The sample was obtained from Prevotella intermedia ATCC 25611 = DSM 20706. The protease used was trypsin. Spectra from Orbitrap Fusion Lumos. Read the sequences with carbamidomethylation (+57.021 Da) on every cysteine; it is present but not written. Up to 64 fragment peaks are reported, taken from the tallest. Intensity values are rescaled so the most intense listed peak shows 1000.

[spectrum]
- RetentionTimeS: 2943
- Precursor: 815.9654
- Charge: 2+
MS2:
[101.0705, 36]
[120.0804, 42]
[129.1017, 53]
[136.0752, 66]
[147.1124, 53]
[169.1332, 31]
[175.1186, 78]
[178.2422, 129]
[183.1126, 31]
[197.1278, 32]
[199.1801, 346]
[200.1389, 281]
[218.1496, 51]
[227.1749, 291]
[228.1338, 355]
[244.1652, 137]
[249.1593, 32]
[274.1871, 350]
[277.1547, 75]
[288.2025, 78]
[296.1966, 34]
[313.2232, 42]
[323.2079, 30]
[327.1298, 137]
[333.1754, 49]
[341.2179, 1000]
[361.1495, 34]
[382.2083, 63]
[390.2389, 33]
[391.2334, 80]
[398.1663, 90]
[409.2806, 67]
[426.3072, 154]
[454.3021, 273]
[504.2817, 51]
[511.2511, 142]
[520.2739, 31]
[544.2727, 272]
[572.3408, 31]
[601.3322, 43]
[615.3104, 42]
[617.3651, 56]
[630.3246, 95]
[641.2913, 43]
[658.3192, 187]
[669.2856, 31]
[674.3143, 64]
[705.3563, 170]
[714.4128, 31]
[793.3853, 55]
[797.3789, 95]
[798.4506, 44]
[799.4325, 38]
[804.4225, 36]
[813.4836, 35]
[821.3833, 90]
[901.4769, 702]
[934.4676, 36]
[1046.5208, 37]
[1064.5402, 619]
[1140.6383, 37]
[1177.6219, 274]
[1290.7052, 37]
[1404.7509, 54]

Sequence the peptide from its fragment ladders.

Taking the precursor at m/z 815.9654 with its charge of 2+, we get a neutral mass of 1629.916 Da.

y ladder, starting at 19.018 for water plus a proton, read from the C-terminus:
y1 147.1124: +128.0946 = K
y2 244.1652: +97.0528 = P
y3 391.2334: +147.0682 = F
y4 520.2739: +129.0405 = E
y6 705.3563: +185.0824 = perhaps A + N, or G + Q (order unknown)
y7 804.4225: +99.0662 = V
y8 901.4769: +97.0544 = P
y9 1064.5402: +163.0633 = Y
y10 1177.6219: +113.0817 = L/I
y11 1290.7052: +113.0833 = L/I
y12 1404.7509: +114.0457 = N
From: last y ion; to: whole peptide (MH+); difference: 226.17 = perhaps L/I + L/I

The b series goes from the N-terminus, and its starting value is a proton (1.007):
b2 227.1749: +226.1676 = perhaps L/I + L/I
b3 341.2179: +114.0430 = N
b4 454.3021: +113.0842 = L/I

These steps get as far as [226.1676]NLLYPV[185.0824]EFPK, leaving the gaps open. Leu and Ile weigh the same, so both are written L.

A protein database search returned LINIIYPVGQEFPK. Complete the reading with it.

226.1676: LI, 226.168 by calculation
185.0824: GQ, 185.080 by calculation
Its calculated mass is 1629.913 Da, and the precursor gives 1629.916.

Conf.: 99%
Ion assignments: 101.0705 -> immonium Q | 120.0804 -> immonium F | 129.1017 -> y1-H2O | 136.0752 -> immonium Y | 147.1124 -> y1 | 169.1332 -> internal PV-CO | 197.1278 -> internal PV | 199.1801 -> a2 | 200.1389 -> internal IN-CO | 227.1749 -> b2 | 228.1338 -> internal IN | 244.1652 -> y2 | 249.1593 -> internal IY-CO | 277.1547 -> internal IY | 313.2232 -> a3 | 323.2079 -> b3-H2O | 341.2179 -> b3 | 382.2083 -> internal PVGQ | 390.2389 -> internal IIY | 391.2334 -> y3 | 426.3072 -> a4 | 454.3021 -> b4 | 504.2817 -> internal NIIY | 511.2511 -> internal PVGQE | 520.2739 -> y4 | 630.3246 -> y5-H2O | 658.3192 -> internal PVGQEF | 705.3563 -> y6 | 804.4225 -> y7 | 901.4769 -> y8 | 1046.5208 -> y9-H2O | 1064.5402 -> y9 | 1177.6219 -> y10 | 1290.7052 -> y11 | 1404.7509 -> y12